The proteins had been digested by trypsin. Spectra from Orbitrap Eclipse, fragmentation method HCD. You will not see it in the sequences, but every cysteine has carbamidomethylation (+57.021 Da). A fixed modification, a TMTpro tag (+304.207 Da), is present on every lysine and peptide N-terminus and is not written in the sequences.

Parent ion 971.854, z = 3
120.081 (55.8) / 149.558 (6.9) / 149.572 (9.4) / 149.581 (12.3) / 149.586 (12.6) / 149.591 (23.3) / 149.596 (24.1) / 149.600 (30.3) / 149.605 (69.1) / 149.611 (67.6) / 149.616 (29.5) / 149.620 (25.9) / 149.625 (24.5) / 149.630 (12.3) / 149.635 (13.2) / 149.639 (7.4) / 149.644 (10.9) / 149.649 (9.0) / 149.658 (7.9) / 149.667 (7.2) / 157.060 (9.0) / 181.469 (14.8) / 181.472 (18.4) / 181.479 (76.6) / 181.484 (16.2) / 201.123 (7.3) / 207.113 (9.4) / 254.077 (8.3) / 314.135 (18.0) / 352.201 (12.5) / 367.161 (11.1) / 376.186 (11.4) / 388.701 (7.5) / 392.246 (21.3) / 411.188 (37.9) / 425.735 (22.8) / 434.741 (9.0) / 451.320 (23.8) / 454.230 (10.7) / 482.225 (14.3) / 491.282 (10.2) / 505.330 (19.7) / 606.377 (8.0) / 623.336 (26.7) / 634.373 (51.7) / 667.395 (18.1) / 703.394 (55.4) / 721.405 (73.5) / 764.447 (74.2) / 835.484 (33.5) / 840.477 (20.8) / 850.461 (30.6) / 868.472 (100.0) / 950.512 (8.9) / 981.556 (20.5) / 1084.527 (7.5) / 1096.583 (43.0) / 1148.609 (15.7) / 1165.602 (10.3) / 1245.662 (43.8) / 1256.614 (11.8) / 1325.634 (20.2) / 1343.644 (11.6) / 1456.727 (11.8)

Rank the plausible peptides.
SLESFLDCSLVLPPTDAPSEK - 99%

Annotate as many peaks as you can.
868.47 b_5, 764.45 y_4, 721.41 b_4, 120.08 F immonium, 703.39 b_4-H2O, 634.37 b_3, 1245.66 y_9, 1096.58 b_7, 411.19 int PPTD, 835.48 y_5, 850.46 b_5-H2O, 623.34 y_9 2+, 451.32 y_1, 392.25 b_1, 840.48 a_5, 981.56 b_6, 1325.63 b_9-H2O, 505.33 b_2, 667.40 y_3, 314.14 int PTD, 1148.61 y_8, 482.23 int PPTDA, 1256.61 b_8, 1456.73 b_10, 1343.64 b_9, 376.19 int FLD, 950.51 y_6, 606.38 a_3, 201.12 int SL

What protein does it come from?
Band 3 anion transport protein (Slc4a1, P04919, Mus musculus), residues 323 to 343.

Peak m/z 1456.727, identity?
Assignment for m/z 1456.727: b_10, i.e. the first 10 residues (SLESFLDCSL), charge 1+.

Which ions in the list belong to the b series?
b1, b2, b3, b4, b5, b6, b7, b8, b9 and b10.

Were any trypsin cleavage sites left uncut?
Missed cleavages: none.